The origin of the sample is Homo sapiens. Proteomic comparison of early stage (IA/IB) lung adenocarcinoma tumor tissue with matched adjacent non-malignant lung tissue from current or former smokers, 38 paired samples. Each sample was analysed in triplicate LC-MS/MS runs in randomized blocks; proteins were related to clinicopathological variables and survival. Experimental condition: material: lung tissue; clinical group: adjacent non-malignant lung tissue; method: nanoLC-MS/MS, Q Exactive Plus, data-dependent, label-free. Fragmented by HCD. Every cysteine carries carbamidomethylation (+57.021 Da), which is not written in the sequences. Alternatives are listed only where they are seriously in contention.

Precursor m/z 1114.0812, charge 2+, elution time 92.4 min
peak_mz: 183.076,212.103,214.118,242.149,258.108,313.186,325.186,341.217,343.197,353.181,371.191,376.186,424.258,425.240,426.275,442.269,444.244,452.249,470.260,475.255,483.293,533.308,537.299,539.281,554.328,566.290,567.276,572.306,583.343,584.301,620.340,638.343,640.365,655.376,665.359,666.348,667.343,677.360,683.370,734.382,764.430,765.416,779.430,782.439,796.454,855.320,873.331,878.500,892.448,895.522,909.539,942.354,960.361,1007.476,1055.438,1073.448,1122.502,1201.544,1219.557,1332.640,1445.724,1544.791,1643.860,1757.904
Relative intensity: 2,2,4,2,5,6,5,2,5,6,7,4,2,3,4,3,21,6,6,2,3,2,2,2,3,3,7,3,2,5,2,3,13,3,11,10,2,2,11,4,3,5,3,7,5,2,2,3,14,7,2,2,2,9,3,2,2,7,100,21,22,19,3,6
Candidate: EAGLVNVVLIPDN(deam)GTGGSWSLK (99%)
Theoretical neutral mass: 2226.1532 Da | Share of listed intensity explained: 78% | Protein match: Amine oxidase [copper-containing] 3 (AOC3, Q16853) | Species: Homo sapiens | Measured neutral mass: 2226.148 Da | Stretches of unproven order: E1-G3, G14-T15, W19-K22
Identified fragments:
1219.557: y12
1445.724: y14
1332.640: y13
1544.791: y15
892.448: y9
665.359: b7-H2O
683.370: b7
666.348: b7-NH3
1007.476: y10
782.439: b8
895.522: b9
567.276: b6-NH3
1201.544: y12-H2O
371.191: b4
1757.904: y17
452.249: b5-H2O
313.186: internal VNV
353.181: b4-H2O
470.260: b5
258.108: b3
584.301: b6
765.416: b8-NH3
343.197: a4
214.118: internal VN
734.382: y7
878.500: b9-NH3
764.430: b8-H2O
1643.860: y16
566.290: b6-H2O
655.376: a7
533.308: y4
677.360: y6
1122.502: y11
620.340: y5
341.217: internal AGLV
183.076: b2-H2O
242.149: internal AGL